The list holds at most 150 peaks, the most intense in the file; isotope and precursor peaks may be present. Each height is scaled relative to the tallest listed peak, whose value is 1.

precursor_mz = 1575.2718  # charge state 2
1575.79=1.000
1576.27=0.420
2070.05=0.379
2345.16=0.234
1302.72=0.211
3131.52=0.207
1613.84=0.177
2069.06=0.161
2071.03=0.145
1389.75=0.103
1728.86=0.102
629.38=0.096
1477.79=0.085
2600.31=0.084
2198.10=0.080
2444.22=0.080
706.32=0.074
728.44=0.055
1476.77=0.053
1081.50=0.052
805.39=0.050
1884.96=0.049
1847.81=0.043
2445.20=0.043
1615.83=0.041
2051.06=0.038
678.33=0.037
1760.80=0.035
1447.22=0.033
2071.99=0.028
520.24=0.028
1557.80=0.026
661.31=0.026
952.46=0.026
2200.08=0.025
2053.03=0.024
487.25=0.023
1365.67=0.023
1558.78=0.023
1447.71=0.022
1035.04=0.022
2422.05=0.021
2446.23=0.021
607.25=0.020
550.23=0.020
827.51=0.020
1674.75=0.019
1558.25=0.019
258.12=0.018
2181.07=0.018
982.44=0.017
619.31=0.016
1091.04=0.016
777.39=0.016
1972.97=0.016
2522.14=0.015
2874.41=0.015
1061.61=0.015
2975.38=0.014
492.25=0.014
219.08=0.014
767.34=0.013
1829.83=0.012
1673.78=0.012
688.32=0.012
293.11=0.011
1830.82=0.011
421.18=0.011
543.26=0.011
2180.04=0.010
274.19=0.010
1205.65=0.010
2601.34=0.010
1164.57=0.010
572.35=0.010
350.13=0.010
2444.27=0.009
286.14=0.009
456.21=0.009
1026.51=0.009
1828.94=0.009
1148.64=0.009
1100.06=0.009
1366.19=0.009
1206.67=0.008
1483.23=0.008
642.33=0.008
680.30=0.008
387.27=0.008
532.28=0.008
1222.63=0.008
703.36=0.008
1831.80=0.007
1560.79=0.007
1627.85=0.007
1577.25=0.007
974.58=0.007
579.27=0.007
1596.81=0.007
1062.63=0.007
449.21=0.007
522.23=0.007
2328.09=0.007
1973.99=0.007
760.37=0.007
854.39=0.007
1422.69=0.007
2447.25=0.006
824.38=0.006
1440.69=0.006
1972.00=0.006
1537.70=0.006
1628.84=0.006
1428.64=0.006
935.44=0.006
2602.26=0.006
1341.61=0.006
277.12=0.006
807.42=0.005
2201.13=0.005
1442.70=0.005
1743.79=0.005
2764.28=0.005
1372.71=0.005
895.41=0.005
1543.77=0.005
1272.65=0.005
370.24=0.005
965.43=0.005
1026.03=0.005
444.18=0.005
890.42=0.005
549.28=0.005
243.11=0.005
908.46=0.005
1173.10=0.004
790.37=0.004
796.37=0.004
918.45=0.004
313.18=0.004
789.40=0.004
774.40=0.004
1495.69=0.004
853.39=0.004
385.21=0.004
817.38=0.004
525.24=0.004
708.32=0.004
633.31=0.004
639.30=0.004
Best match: WAYEGVVFEPSGVDHSSPGSSFVVGGQIVR (very strong)
Modified residues: none; Chemical formula: C143H209N37O44; Theoretical neutral mass: 3148.5254 Da; Error: +1.2 ppm; Intensity explained: 41%; Bonds covered: 23 of 29; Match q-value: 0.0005; Measured neutral mass: 3148.529 Da
What each peak is:
274.19 → y2
387.27 → y3
572.35 → y5
629.38 → y6
728.44 → y7
827.51 → y8
974.58 → y9
1061.61 → y10
1148.64 → y11
1302.72 → y13
1389.75 → y14
1476.77 → y15
1613.84 → y16
807.42 → y16++
1728.86 → y17
1884.96 → y19
1972.00 → y20
2069.06 → y21
1035.04 → y21++
2198.10 → y22
2345.16 → y23
2444.22 → y24
1222.63 → y24++
2600.31 → y26
258.12 → b2
550.23 → b4
607.25 → b5
706.32 → b6
805.39 → b7
952.46 → b8
1081.50 → b9
1673.78 → b15
1760.80 → b16
1847.81 → b17
370.24 → y3-NH3
1372.71 → y14-NH3
1596.81 → y16-NH3
2051.06 → y21-H2O
1026.03 → y21-H2O++
1026.51 → y21-NH3++
2181.07 → y22-NH3
1091.04 → y22-NH3++
1164.57 → y23-NH3++
2874.41 → y28-H2O
688.32 → b6-H2O
1829.83 → b17-H2O
522.23 → a4
678.33 → a6
777.39 → a7
243.11 → int(GGQ)
277.12 → int(FE)
286.14 → int(EGV)
293.11 → int(YE)
350.13 → int(YEG)
385.21 → int(EGVV)
456.21 → int(PSGVD)

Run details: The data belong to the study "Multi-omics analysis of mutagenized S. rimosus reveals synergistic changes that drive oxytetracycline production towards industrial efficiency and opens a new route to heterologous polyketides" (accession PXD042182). The biological material was derived from Streptomyces rimosus subsp. rimosus. The sample: material: cells. The sample was digested using trypsin. For these measurements the instrument was Q Exactive HF. Where isotope peaks gave a fragment's charge, it was converted to its singly charged m/z.